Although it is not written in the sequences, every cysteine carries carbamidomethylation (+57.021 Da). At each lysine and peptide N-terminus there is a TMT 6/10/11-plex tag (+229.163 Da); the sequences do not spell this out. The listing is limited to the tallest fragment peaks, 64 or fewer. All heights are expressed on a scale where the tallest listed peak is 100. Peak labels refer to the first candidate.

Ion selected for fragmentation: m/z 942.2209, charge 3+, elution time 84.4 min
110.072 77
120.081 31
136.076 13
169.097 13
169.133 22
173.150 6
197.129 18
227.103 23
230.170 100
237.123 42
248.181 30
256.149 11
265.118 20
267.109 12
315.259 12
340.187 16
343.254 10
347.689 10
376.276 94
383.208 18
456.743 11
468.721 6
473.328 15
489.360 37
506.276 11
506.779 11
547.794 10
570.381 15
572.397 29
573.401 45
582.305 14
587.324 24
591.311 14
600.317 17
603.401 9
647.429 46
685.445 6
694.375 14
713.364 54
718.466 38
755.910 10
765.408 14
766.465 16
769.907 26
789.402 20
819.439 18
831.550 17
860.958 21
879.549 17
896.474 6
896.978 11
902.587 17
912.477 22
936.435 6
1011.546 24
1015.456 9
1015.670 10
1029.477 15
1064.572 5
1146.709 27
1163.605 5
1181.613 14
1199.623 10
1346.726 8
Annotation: H immonium at 110.072, F immonium at 120.081, int PE at 227.103, tag ion at 230.170, int PEI at 340.187, b4²⁺ at 347.689, y1 at 376.276, b5²⁺ at 383.208, b6²⁺ at 456.743, y2 at 489.360, b7²⁺ at 506.276, b7²⁺+i at 506.779, b8-H2O²⁺ at 547.794, y3-H2O at 572.397, b9-H2O²⁺ at 591.311, b9²⁺ at 600.317, y4 at 647.429, b4 at 694.375, b11²⁺ at 713.364, y5 at 718.466, b5 at 765.408, b12²⁺ at 769.907, b13²⁺ at 819.439, y6 at 831.550, b14-H2O²⁺ at 860.958, b15-H2O²⁺ at 896.474, b15-H2O²⁺+i at 896.978, y7 at 902.587, b6 at 912.477, b7 at 1011.546, y8 at 1015.670, b9-H2O at 1181.613, b9 at 1199.623
Rank 1: PETHAFVTSPEIVTALAIAGTLK 0.90
Monoisotopic mass: 2823.6152 Da
Intensity explained: 64%
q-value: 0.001
Source protein: Aconitate hydratase, mitochondrial (Aco2, Q99KI0)
Protein positions: 484-506
Precursor neutral mass: 2823.641 Da
Peptide ends: one end was not made by the enzyme
Residues the ladder does not order: P1-H4, T8-S9, P10-E11, T14-A15, G20-T21

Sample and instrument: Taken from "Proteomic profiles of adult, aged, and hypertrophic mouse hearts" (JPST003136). The sample analysed here came from Mus musculus. Conditions of this sample: strain: C57BL/6J; material: heart left ventricle. enzyme=trypsin. Fragmentation was carried out by HCD, with Q Exactive as the instrument.